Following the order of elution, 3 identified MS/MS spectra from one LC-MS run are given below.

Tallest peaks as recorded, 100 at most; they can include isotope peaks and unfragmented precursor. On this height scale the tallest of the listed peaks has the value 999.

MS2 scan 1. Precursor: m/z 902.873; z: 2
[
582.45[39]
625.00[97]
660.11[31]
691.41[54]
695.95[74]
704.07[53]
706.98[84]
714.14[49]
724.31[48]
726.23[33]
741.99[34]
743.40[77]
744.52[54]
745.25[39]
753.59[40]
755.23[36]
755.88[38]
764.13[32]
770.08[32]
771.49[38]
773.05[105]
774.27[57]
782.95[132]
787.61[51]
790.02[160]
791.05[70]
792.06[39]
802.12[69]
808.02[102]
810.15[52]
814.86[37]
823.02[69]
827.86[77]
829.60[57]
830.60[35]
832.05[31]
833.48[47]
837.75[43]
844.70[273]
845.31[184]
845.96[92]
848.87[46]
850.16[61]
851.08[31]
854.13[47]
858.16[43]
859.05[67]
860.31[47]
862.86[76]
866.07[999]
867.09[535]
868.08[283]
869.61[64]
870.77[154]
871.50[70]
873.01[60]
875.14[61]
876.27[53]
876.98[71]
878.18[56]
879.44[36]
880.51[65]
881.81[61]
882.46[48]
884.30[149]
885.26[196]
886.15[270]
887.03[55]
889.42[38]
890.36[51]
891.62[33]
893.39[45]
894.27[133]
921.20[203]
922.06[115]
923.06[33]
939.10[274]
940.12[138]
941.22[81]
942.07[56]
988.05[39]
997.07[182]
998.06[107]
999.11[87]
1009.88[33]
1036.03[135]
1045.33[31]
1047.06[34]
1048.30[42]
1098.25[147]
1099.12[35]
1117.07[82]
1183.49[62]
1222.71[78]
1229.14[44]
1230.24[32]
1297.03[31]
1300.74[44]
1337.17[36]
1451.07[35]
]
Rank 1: LFEDAMTMPGGM[Oxidation]GEM[Oxidation]R
Posterior probability: 95%
Alternative assignments: none found
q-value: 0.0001
Fragment annotation: 706.98 -> b6 | 790.02 -> b7-H2O | 791.05 -> b7-H2O iso1 | 808.02 -> b7 | 845.96 -> y15++ | 866.07 -> y8 | 867.09 -> y8 iso1 | 921.20 -> b8-H2O | 922.06 -> b8-H2O iso1 | 939.10 -> b8 | 940.12 -> b8 iso1 | 997.07 -> y9 | 998.06 -> y9 iso1 | 1036.03 -> b9 | 1098.25 -> y10 | 1099.12 -> y10 iso1 | 1229.14 -> y11 | 1230.24 -> y11 iso1

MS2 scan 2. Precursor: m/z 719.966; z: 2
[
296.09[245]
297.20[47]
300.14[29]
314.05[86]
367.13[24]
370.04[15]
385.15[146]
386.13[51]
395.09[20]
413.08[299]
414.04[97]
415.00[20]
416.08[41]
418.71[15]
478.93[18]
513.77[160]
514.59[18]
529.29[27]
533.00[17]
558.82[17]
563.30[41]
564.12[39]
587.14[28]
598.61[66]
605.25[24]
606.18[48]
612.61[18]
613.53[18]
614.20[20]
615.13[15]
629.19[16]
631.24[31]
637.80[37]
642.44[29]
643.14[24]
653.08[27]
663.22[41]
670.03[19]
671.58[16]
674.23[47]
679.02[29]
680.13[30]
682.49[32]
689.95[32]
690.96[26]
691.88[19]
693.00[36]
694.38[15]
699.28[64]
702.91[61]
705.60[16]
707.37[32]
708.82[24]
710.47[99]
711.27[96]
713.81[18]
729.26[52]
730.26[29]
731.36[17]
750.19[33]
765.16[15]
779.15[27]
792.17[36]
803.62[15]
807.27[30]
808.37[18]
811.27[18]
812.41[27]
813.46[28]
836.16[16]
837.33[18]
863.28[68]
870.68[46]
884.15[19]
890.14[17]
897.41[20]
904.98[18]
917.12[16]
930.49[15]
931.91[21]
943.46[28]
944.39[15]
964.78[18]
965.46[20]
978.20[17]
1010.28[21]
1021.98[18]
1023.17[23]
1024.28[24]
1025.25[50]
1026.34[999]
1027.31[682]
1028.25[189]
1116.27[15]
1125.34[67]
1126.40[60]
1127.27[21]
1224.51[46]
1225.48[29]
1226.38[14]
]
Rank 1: LTVVPTVTVLGVIK
Posterior probability: 99%
Alternative assignments: none found
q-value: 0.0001
Fragment annotation: 296.09 -> b3-H2O | 314.05 -> b3 | 385.15 -> a4 | 413.08 -> b4 | 414.04 -> b4 iso1 | 416.08 -> y4 | 513.77 -> y10++ | 529.29 -> y5 | 729.26 -> y7 | 730.26 -> y7 iso1 | 1026.34 -> y10 | 1027.31 -> y10 iso1 | 1224.51 -> y12 | 1225.48 -> y12 iso1

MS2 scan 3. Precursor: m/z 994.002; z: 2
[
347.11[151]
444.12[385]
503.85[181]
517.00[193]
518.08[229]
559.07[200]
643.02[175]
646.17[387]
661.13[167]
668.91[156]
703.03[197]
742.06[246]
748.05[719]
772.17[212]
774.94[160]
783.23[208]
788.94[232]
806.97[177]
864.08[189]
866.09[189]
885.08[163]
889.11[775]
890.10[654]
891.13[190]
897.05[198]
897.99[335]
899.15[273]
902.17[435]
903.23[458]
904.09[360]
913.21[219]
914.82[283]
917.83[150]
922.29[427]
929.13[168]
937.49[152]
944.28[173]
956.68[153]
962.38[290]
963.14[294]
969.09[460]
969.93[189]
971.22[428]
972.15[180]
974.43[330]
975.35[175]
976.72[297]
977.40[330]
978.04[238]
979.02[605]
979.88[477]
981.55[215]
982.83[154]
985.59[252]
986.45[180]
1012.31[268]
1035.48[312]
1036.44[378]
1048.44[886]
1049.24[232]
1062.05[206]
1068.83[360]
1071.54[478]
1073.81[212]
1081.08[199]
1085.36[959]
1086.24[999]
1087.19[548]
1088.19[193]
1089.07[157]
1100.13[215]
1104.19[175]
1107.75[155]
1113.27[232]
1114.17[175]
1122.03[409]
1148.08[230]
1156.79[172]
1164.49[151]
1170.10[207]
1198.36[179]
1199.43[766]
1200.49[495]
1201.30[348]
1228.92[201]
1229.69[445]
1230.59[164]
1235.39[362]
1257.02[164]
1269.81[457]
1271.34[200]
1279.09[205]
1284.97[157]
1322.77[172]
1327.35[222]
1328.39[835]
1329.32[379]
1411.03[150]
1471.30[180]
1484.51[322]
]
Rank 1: LM[Oxidation]GADGVELPVWWGIAEK
Posterior probability: 90%
Alternative assignments: none found
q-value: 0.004
Fragment annotation: 347.11 -> y3 | 503.85 -> b5 | 517.00 -> y5 | 703.03 -> y6 | 889.11 -> y7 | 902.17 -> b9 | 937.49 -> y17++ | 1085.36 -> y9 | 1198.36 -> y10 | 1327.35 -> y11

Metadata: Untargeted LC-MS runs of samples labelled Opuntia (prickly pear cactus), in two groups coded E and EndoR that were acquired on different occasions. The enzyme used for digestion was trypsin. Fragmented using CID. Fragments were measured at unit resolution, so match them within 0.5 m/z.